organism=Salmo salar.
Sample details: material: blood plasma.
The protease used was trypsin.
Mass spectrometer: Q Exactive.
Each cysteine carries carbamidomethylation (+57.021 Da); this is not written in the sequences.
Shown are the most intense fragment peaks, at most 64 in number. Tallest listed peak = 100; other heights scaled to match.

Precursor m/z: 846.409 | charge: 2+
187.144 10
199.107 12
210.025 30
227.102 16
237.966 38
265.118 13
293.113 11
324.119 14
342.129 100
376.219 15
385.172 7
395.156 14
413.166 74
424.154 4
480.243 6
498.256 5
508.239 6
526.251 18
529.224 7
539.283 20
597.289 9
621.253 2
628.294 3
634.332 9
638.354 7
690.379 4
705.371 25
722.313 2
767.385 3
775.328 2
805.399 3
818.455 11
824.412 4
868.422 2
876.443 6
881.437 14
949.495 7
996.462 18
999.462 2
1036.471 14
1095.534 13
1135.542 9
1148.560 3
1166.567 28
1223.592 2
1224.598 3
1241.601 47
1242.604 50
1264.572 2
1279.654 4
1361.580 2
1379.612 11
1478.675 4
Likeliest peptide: [Delta:H(2)C(2)]-EADAIAVDGGEVYTAGK - good, 90%
PTMs: an acetaldehyde adduct on the N-terminus; Explained intensity: 56%; Residues whose order the peaks leave open: E1-A2, G10-E11, T14-K17
Matched peaks: a(2) (199.107), b(2) (227.102), int YT (265.118), b(3)-H2O (324.119), b(3) (342.129), y(4) (376.219), a(4) (385.172), b(4)-H2O (395.156), b(4) (413.166), a(5) (498.256), b(5)-H2O (508.239), b(5) (526.251), y(5) (539.283), b(6) (597.289), y(6) (638.354), y(8) (824.412), y(9) (881.437), y(10) (996.462), y(11) (1095.534), y(12)-H2O (1148.560), y(12) (1166.567), y(13) (1279.654)